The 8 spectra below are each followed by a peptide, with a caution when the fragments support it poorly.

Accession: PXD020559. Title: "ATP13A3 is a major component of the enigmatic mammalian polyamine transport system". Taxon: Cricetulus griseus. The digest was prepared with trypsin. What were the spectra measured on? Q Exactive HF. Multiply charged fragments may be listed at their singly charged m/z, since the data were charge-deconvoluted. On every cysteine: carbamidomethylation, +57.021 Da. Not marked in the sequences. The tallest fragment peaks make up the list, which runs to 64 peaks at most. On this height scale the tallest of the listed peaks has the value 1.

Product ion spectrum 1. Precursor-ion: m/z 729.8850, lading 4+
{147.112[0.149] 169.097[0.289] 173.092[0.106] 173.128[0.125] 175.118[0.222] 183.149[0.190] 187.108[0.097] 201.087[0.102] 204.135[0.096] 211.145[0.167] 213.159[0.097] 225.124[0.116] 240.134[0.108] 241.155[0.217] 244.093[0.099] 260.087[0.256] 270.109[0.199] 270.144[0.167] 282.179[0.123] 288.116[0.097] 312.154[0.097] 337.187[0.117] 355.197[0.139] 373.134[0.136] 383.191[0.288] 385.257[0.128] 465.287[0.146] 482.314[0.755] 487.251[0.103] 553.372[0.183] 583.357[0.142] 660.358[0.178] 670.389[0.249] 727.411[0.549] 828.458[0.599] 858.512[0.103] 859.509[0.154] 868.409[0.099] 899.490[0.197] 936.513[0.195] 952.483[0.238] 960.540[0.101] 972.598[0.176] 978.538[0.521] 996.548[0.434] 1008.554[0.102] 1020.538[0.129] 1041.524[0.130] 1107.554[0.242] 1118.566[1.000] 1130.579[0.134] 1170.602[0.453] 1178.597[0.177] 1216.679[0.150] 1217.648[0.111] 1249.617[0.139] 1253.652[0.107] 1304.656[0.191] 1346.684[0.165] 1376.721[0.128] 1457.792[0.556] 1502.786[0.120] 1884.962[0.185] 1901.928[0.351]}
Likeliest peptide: EASIVVSVLHGVHSGPSYTPATGSTPPIR (prob. 90%)
Explained peaks: 173.092 is a2; 175.118 is y1; 201.087 is b2; 270.109 is b3-H2O; 270.144 is internal TPA; 288.116 is b3; 383.191 is b4-H2O; 385.257 is y3; 465.287 is y4-NH3; 482.314 is y4; 583.357 is y5; 670.389 is y6; 727.411 is y7; 828.458 is y8; 899.490 is y9; 978.538 is y10-H2O; 996.548 is y10

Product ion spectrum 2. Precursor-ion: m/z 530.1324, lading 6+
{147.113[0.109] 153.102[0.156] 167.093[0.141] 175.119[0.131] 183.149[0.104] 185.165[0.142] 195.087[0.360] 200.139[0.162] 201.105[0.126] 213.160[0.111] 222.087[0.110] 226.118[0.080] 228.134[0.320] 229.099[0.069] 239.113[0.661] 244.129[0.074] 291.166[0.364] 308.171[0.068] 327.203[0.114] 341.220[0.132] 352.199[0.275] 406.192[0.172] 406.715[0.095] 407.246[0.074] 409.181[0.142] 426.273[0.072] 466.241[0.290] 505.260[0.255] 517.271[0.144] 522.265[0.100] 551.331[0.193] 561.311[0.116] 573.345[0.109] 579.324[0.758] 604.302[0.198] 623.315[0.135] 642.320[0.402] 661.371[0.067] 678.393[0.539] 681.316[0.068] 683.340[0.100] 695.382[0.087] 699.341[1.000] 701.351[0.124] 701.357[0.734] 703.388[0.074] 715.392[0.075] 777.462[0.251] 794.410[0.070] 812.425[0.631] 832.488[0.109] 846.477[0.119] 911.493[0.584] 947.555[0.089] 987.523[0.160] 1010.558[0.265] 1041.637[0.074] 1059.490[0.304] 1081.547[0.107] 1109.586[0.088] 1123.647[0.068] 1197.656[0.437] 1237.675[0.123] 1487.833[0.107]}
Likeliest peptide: VKPMSAPSRPSVALSVDKKPISAKPSSSAPR (prob. 60%)
Explained peaks: 175.119 is y1; 406.715 is y8-NH3²⁺; 426.273 is internal KPIS; 517.271 is y5; 604.302 is y6; 683.340 is y7-H2O; 701.357 is y7; 812.425 is y8-NH3; 987.523 is y10; 1197.656 is y12; 1237.675 is b12

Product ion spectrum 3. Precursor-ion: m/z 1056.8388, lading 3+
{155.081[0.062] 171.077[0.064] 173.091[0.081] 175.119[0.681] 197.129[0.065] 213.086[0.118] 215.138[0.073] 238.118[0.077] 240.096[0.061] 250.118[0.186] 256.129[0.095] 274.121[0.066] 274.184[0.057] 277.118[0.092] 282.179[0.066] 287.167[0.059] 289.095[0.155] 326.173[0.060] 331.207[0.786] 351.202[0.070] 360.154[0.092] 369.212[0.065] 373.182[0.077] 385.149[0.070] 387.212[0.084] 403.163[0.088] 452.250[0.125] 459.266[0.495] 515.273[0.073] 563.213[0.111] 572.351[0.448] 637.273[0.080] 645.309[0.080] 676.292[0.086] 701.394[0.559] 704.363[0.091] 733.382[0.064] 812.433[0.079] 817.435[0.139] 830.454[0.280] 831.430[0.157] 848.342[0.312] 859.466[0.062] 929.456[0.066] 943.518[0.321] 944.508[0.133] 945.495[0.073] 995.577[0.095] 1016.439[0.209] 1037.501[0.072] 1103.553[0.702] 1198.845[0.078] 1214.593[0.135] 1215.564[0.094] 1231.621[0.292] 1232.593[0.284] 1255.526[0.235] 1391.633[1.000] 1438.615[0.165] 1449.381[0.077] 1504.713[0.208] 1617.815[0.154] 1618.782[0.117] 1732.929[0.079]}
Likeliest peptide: LSDCSLGDPASTSFILLCQCLEELQGVR (prob. 99%)
Explained peaks: 175.119 is y1; 213.086 is internal DP; 238.118 is internal PAS-H2O; 256.129 is internal PAS; 274.121 is internal LC; 274.184 is y2; 289.095 is internal CQ; 331.207 is y3; 351.202 is y6²⁺; 403.163 is internal CLE; 459.266 is y4; 563.213 is b5; 572.351 is y5; 676.292 is b6; 701.394 is y6; 812.433 is y7-H2O; 848.342 is b8; 943.518 is y8; 1016.439 is b10; 1103.553 is y9; 1214.593 is y10-NH3; 1231.621 is y10; 1391.633 is y11; 1438.615 is b14; 1504.713 is y12; 1617.815 is y13

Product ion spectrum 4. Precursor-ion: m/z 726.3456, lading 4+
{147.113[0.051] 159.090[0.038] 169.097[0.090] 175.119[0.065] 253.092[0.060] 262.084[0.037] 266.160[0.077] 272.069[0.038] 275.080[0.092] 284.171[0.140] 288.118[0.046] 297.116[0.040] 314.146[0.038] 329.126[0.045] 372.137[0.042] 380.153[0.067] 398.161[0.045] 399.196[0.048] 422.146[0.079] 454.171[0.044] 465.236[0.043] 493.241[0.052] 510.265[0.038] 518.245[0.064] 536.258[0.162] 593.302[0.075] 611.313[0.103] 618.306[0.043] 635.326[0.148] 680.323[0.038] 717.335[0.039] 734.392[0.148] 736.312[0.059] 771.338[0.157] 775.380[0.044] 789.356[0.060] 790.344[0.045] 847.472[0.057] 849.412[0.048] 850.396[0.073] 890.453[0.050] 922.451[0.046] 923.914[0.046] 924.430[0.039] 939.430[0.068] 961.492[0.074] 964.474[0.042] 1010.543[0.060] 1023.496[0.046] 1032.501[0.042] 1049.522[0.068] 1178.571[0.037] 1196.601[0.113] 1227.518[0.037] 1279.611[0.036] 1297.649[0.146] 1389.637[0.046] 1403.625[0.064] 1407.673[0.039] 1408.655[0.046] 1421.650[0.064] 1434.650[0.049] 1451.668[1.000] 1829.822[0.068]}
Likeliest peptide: QGQTITCPAVCNFQTGEYIVVHDHK (prob. 99%)
Explained peaks: 147.113 is y1; 266.160 is y2-H2O; 284.171 is y2; 288.118 is internal TGE; 297.116 is b3-NH3; 314.146 is b3; 329.126 is internal CPA; 398.161 is b4-NH3; 399.196 is y3; 422.146 is internal CNF; 510.265 is b5-H2O; 518.245 is y4-H2O; 536.258 is y4; 611.313 is b6-H2O; 618.306 is y5-NH3; 635.326 is y5; 734.392 is y6; 771.338 is b7-H2O; 789.356 is b7; 847.472 is y7; 923.914 is y15²⁺; 939.430 is b9-H2O; 964.474 is y16-H2O²⁺; 1010.543 is y8; 1196.601 is y10; 1297.649 is y11; 1829.822 is y15-NH3

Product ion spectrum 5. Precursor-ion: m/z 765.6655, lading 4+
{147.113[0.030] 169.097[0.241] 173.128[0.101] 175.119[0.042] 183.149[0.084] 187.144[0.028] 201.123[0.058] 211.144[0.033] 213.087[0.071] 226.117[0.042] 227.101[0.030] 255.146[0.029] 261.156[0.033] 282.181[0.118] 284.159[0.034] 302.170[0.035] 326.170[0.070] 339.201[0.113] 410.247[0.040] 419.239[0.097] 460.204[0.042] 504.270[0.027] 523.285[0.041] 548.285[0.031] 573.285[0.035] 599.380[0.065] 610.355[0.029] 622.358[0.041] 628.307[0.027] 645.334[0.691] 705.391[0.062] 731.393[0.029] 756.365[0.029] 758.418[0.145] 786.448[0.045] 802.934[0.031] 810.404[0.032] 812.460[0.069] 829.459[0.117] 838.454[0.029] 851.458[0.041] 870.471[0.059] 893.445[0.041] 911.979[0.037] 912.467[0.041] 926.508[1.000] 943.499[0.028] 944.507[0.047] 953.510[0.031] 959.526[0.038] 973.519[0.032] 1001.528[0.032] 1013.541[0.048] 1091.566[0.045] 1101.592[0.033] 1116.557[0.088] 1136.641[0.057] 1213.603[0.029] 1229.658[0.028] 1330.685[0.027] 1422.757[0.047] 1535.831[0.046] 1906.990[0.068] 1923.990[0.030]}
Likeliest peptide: APLQSLTSSKPSPQLSAETPIPALPEFPR (prob. 99%)
Explained peaks: 169.097 is b2; 173.128 is internal SL-CO; 175.119 is y1; 183.149 is internal PL-CO; 201.123 is internal SL; 211.144 is internal PL; 226.117 is internal PQ; 227.101 is internal PE; 255.146 is y2-NH3; 282.181 is b3; 284.159 is internal SLT-H2O; 302.170 is internal SLT; 339.201 is internal PLQ; 419.239 is y3; 523.285 is internal PSPQL; 548.285 is y4; 610.355 is b6; 628.307 is y5-NH3; 645.334 is y5; 758.418 is y6; 802.934 is b16-H2O²⁺; 829.459 is y7; 838.454 is b17-H2O²⁺; 911.979 is b18²⁺; 926.508 is y8; 1136.641 is y10; 1422.757 is b14; 1535.831 is b15; 1923.990 is b19

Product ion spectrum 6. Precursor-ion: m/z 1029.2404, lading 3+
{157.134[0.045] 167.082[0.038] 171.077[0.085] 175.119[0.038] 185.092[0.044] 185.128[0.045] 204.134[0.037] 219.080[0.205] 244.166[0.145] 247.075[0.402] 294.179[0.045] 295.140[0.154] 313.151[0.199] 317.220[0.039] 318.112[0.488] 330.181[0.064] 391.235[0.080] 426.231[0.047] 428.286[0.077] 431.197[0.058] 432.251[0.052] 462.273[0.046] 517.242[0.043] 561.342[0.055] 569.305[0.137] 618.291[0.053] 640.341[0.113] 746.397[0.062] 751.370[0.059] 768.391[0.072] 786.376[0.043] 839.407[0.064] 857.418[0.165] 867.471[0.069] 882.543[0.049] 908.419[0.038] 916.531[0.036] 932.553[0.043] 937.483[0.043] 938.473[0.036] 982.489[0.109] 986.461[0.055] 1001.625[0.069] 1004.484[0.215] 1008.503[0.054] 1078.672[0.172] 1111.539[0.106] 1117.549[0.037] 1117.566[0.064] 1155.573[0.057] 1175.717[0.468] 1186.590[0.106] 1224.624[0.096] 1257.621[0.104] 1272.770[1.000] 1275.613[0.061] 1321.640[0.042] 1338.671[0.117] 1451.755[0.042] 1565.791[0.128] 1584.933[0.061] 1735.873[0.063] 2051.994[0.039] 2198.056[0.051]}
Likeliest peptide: FGPSQTPAAFLSALLPSQPPPVAVNALGLPK (prob. 90%)
Explained peaks: 157.134 is internal AL-CO; 167.082 is internal PS-H2O; 185.092 is internal PS; 185.128 is internal AL; 244.166 is y2; 294.179 is internal PPV; 295.140 is internal PSQ-H2O; 313.151 is internal PSQ; 391.235 is internal PPPV; 462.273 is internal PPPVA; 517.242 is b5; 561.342 is internal PPPVAV; 618.291 is b6; 786.376 is b8; 839.407 is b9-H2O; 857.418 is b9; 882.543 is y9; 932.553 is y19-H2O²⁺; 1004.484 is b10; 1078.672 is y11; 1117.566 is b11; 1175.717 is y12; 1186.590 is b12-H2O; 1257.621 is b13-H2O; 1272.770 is y13; 1584.933 is y16

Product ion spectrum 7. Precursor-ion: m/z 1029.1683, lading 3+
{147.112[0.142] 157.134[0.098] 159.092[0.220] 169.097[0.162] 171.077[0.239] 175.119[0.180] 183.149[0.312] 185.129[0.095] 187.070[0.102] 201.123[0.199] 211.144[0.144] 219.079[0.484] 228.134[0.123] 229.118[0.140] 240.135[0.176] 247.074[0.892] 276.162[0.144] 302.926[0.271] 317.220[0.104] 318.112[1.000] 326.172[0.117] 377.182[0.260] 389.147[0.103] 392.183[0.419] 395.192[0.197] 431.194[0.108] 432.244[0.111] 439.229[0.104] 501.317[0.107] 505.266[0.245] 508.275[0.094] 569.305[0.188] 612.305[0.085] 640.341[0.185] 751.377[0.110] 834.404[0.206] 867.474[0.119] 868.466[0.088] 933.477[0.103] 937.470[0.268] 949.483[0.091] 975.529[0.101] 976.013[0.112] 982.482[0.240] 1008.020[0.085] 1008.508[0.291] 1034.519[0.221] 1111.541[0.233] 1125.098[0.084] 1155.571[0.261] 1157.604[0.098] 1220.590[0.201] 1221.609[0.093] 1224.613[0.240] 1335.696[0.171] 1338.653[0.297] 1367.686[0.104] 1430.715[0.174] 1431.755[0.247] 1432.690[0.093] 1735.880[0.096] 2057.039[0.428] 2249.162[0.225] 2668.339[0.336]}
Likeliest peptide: DLYLISQMDSDQFVPIWTVANMEEIK (prob. 90%)
Explained peaks: 147.112 is y1; 159.092 is imm(W); 201.123 is a2; 229.118 is b2; 392.183 is b3; 505.266 is b4; 834.404 is y7; 933.477 is y8; 1034.519 is y9; 1220.590 is y10; 1338.653 is y23-H2O²⁺; 1430.715 is y12

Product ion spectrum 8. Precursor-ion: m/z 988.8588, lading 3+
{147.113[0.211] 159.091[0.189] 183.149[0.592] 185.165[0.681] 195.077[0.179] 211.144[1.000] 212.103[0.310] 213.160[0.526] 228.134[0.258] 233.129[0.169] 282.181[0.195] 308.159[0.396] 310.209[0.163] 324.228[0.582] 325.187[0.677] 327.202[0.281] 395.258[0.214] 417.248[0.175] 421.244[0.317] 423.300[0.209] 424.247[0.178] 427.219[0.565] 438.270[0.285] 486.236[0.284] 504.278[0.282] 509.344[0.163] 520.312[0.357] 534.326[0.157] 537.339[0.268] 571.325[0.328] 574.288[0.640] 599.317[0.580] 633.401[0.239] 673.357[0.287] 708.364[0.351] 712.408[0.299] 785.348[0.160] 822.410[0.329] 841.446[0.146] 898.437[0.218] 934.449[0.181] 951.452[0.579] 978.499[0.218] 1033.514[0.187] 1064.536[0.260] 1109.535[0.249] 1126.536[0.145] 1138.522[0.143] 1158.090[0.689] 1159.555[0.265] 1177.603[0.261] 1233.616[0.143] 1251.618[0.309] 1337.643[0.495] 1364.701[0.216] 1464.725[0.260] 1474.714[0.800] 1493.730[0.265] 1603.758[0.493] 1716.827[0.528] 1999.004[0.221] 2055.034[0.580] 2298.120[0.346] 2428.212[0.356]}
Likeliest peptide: VLNPLLPYGPALIEHCLIENGFSGNVK (prob. 99%)
Explained peaks: 147.113 is y1; 183.149 is internal PL-CO; 185.165 is a2; 211.144 is internal PL; 212.103 is internal NP; 213.160 is b2; 228.134 is internal LN; 282.181 is internal PAL; 324.228 is internal PLL; 325.187 is internal LNP; 327.202 is b3; 417.248 is y4; 424.247 is b4; 438.270 is internal LNPL; 486.236 is internal PYGPA; 504.278 is y5; 509.344 is a5; 520.312 is b5-NH3; 537.339 is b5; 599.317 is internal PYGPAL; 633.401 is b6-NH3; 708.364 is y7; 822.410 is y8; 951.452 is y9; 1064.536 is y10; 1109.535 is y20²⁺; 1158.090 is y21²⁺; 1177.603 is y11; 1337.643 is y12; 1474.714 is y13; 1603.758 is y14; 1716.827 is y15; 2055.034 is y19; 2298.120 is y21-NH3; 2428.212 is y22